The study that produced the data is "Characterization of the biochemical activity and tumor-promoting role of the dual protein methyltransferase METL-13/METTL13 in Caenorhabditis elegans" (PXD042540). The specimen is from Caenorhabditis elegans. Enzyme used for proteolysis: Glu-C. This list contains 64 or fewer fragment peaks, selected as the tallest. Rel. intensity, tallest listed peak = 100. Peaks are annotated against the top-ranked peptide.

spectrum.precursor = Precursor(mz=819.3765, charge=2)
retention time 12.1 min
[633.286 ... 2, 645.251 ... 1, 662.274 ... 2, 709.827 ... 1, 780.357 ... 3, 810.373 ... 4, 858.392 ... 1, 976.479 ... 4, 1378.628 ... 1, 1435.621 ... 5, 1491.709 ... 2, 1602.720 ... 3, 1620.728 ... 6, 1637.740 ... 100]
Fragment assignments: y5 (633.286), b8-NH3 (645.251), b8 (662.274), y6 (780.357), precursor-H2O++ (810.373), b10 (858.392), y8 (976.479), y13 (1378.628), precursor (1637.740)
Candidate: TTGGNSGSPVFNEKNE
Estimated confidence: 90%
Modifications: none
Calculated monoisotopic mass: 1636.7329 Da
Precursor mass error: +3.4 ppm
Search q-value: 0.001
From protein: Glutamyl endopeptidase (sspA, P0C1U8)
Location: 232-247
Organism: Staphylococcus aureus
Neutral mass: 1636.738 Da
Termini: one end was not made by the enzyme